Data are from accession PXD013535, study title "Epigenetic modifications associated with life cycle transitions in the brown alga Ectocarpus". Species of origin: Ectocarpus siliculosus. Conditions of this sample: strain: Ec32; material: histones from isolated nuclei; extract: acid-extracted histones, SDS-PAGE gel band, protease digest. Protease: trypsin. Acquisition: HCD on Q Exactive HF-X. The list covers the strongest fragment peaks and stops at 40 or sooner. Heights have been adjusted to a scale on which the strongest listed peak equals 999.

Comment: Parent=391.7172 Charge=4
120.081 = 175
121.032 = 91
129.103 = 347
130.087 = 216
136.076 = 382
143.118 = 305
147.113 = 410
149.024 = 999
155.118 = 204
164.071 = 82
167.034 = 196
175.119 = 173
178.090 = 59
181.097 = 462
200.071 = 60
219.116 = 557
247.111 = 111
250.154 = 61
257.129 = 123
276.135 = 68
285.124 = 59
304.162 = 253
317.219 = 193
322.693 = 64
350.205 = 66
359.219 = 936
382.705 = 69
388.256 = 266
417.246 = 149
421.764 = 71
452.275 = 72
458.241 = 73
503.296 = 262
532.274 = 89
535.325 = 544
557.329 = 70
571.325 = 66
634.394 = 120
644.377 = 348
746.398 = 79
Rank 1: KRLLQEYTDIER
Chance of being right: 0.90
Elemental formula: C68H114N20O22; Monoisotopic mass: 1562.8417 Da; Precursor error: -1.3 ppm; Share of listed intensity explained: 12%; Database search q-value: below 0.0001; Protein match: Photosystem II 11 kDa protein (PSB, D8LJ72); Species: Ectocarpus siliculosus; Neutral mass: 1562.840 Da
Peak labels:
y1+ +R	175.12
y2+ +E	304.16
y3+ +I	417.25
y4+ +D	532.27
immonium Y	136.08
Further peaks fit a co-eluting peptide: M[Oxidation]VFAGIK/2 at m/z 391.22, with y1+ 147.11, b2+ 247.11, y3+ 317.22, y4+ 388.26, y5+ 535.33, y6+ 634.39